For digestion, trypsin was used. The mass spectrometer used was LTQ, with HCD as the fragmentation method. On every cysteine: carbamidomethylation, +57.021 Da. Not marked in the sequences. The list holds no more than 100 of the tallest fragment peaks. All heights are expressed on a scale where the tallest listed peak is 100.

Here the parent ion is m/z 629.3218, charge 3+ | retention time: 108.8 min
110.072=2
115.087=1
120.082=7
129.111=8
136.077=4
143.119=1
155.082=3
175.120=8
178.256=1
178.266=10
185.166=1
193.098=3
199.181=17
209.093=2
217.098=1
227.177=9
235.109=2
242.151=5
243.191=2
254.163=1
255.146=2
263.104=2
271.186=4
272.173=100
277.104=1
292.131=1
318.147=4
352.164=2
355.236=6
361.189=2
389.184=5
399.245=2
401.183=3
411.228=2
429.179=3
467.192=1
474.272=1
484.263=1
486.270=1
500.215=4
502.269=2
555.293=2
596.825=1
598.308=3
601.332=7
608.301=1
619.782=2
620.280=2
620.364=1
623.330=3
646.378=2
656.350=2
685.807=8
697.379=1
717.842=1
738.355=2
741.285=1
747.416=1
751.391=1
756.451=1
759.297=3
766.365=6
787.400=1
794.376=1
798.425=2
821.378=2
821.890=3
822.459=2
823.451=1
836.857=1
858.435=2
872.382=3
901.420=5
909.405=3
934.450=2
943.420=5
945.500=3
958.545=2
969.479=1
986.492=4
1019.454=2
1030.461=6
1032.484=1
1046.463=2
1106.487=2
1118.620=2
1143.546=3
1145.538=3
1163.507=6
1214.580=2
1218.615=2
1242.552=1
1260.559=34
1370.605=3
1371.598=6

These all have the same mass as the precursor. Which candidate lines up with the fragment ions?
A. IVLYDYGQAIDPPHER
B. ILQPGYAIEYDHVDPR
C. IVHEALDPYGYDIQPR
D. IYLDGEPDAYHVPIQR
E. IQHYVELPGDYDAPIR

Answer: B
The matched b and y ions number 1 for A, 13 for B, 2 for C, 2 for D and 2 for E.

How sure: 0.99
Interpreted peaks:
- 175.120: y1+
- 272.173: y2+
- 486.270: y4+
- 623.330: y5+
- 738.355: y6+
- 901.420: y7+
- 1030.461: y8+
- 1143.546: y9+
- 1214.580: y10+
- 717.842: y12++
- 766.365: y13++
- 227.177: b2+
- 355.236: b3+
- 254.163: y2-H2O+
- 255.146: y2-NH3+
- 821.890: y14-NH3++
- 199.181: a2+
- 155.082: int PG
- 235.109: int YA
- 242.151: int LQ
- 292.131: int GYA
- 318.147: int PGY
- 352.164: int DHV
- 389.184: int PGYA
- 467.192: int DHVD
- 502.269: int PGYAI
- 110.072: imm. H
- 136.077: imm. Y